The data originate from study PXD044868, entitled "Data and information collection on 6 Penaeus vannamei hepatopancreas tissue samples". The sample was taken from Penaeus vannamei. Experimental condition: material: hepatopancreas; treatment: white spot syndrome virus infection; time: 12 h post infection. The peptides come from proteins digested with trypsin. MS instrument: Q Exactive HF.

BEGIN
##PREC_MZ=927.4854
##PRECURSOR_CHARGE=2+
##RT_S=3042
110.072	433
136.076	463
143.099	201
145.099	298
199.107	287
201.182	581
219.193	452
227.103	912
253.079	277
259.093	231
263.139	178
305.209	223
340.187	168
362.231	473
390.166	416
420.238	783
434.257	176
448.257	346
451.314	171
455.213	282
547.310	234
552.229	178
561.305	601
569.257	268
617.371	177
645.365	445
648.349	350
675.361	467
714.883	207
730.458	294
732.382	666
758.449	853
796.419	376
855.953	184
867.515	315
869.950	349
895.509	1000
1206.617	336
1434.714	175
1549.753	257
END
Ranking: {"[iTRAQ8plex]-DIDGEERPVLYFP": "toss-up, 55%", "another sequence or form": "toss-up, 45%"}
Neutral mass: 1852.956 Da
Fragment matches: imm. Y (136.076) | y2 (263.139) | b1 (420.238) | b3 (648.349) | b10 2+ (714.883) | b11 2+ (796.419) | b12 2+ (869.950) | y10 (1206.617) | y12 (1434.714)